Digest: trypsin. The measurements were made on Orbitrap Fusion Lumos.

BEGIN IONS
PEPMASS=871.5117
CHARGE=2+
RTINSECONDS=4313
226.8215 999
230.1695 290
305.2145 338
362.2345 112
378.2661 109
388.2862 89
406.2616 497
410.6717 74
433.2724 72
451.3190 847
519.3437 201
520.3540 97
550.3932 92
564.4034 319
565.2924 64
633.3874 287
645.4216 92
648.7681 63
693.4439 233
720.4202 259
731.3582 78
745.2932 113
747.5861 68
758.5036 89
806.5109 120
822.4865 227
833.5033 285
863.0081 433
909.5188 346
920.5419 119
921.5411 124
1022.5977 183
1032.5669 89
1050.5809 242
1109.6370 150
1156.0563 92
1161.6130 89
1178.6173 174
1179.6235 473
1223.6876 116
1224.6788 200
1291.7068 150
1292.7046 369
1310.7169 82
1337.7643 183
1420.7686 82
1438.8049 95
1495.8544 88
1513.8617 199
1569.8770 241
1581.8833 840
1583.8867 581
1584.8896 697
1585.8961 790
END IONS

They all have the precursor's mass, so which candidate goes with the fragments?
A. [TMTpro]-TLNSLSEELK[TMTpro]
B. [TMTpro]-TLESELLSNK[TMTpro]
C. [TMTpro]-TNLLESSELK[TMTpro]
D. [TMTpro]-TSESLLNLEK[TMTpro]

A = [TMTpro]-TLNSLSEELK[TMTpro]. Tally of matched b and y ions: 16 for A, 5 for B, 8 for C and 4 for D.

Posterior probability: 99%
Marked peaks:
305.21	intact tag
378.27	a1
406.26	b1
451.32	y1
519.34	b2
564.40	y2
633.39	b3
693.44	y3
720.42	b4
822.49	y4
833.50	b5
909.52	y5
920.54	b6
921.54	b6+i
1022.60	y6
1109.64	y7
1178.62	b8
1223.69	y8
1291.71	b9